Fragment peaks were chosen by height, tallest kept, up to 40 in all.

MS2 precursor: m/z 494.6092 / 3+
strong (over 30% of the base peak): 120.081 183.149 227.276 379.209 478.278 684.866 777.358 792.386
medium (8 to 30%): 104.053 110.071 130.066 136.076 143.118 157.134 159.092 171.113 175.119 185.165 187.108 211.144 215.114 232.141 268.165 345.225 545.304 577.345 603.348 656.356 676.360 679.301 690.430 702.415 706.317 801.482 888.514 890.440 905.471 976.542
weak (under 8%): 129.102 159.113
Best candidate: LGGNSLLDLVVFGR plus a sodium ion in place of a proton (+21.982 Da), site not determined [90%]
Precursor neutral mass: 1480.806 Da
Fragment matches: 175.119 [y1], 232.141 [y2], 379.209 [y3], 478.278 [y4], 577.345 [y5], 690.430 [y6], 656.356 [y12²⁺], 684.866 [y13²⁺], 171.113 [b2], 792.386 [b8], 905.471 [b9], 215.114 [y2-NH3], 676.360 [y13-NH3²⁺], 143.118 [a2], 120.081 [immonium F]

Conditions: Proteolysis: trypsin. Fragmentation was carried out by HCD.